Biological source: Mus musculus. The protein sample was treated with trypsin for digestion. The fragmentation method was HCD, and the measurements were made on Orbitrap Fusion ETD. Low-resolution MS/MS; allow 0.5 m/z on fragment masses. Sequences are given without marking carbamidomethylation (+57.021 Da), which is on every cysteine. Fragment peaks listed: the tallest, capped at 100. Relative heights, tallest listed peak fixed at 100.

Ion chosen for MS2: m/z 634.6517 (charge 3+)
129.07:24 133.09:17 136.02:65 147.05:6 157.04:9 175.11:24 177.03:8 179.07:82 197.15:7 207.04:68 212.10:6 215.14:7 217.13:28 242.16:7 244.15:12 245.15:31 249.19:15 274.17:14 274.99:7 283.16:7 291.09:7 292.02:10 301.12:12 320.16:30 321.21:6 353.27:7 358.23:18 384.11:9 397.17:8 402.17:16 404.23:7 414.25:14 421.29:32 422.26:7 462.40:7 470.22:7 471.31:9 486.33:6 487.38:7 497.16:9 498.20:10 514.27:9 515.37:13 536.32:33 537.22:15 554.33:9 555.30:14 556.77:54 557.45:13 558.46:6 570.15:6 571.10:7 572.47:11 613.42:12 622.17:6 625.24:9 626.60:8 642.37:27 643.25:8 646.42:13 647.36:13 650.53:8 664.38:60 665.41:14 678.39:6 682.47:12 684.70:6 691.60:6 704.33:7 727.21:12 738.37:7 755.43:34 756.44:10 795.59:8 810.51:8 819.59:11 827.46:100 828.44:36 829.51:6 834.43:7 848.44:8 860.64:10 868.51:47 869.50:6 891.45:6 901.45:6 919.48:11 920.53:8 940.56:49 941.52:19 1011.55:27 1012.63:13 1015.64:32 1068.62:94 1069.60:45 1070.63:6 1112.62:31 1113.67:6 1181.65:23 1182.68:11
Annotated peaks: Imm-Y 136.02 | y1 175.11 | a1 179.07 | b1 207.04 | y2 274.17 | b2 320.16 | y6++ 414.25 | y3 421.29 | y3 isotope 422.26 | y4 536.32 | y4 isotope 537.22 | y11-H2O++ or y5-H2O 646.42 | y5 664.38 | y5 isotope 665.41 | y6-NH3 810.51 | y6 827.46 | y6 isotope 828.44 | b7 834.43 | y15++ 848.44 | b8 891.45 | y7 940.56 | y7 isotope 941.52 | y8 1011.55 | y8 isotope 1012.63 | y9 1068.62 | y9 isotope 1069.60 | y10 1181.65 | y10 isotope 1182.68
Suggested sequence: [+43.0058]-YITGDQLGALYQDFVR (85%)
Modifications: carbamylation on the N-terminus | Molecular formula: C86H128N22O27 | Precursor error: +0.7 ppm | Protein match: Gamma-enolase (Eno2, P17183) | Taxon: Mus musculus